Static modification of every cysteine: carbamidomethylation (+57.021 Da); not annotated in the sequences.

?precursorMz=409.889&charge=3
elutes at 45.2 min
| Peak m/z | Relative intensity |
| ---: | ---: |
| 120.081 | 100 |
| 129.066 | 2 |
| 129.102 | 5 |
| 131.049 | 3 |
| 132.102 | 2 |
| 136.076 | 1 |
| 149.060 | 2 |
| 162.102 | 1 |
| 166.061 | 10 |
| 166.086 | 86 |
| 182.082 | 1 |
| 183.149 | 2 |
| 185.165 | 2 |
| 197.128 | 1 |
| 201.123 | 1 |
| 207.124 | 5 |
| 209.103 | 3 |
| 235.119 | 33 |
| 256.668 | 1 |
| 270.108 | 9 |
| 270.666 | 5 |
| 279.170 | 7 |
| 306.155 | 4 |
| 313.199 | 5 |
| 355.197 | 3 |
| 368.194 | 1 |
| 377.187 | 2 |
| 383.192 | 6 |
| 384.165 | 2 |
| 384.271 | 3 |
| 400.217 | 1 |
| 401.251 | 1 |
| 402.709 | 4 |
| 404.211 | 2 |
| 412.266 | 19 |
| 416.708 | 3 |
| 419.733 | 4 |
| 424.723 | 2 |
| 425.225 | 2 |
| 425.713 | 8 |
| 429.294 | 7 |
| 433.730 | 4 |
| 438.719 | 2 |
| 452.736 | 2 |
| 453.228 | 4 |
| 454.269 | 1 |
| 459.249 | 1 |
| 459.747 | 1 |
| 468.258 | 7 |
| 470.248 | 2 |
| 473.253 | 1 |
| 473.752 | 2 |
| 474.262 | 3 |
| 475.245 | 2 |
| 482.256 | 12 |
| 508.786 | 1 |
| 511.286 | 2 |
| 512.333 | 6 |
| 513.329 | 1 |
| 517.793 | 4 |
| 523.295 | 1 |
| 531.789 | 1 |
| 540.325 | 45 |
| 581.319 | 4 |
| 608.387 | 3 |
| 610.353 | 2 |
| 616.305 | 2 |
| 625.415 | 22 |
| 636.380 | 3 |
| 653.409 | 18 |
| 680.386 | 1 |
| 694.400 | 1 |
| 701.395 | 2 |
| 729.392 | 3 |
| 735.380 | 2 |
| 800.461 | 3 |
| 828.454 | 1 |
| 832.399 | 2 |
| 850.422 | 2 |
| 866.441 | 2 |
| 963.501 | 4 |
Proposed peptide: PHAFKPGDLVF, probability 0.99
PTMs: none; Formula: C60H86N14O14; Bond coverage: 7 of 10; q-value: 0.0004; Source protein: Hepatoma-derived growth factor-related protein 2 (HDGFL2, Q7Z4V5); Protein positions: 2-12; Organism: Homo sapiens
Marked peaks:
y(1) 166.086
b(2) 235.119
b(3) 306.155
b(4) 453.228
b(5) 581.319
b(8) 850.422
b(8) 2+ 425.713
b(9) 963.501
b(9) 2+ 482.256
b(10) 2+ 531.789
b(8)-H2O 2+ 416.708
b(9)-H2O 2+ 473.253
a(2) 207.124
precursor-NH3 3+ 404.211
HA internal 209.103
PGD internal 270.108
PGDL internal 383.192
Imm-F 120.081

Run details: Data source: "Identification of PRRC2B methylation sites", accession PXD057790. Organism(s): Homo sapiens. Recorded for this sample: strain: HEK 293T; extract: chymotrypsin digest. Proteins were subjected to digestion with chymotrypsin. Measured on Q Exactive (HCD).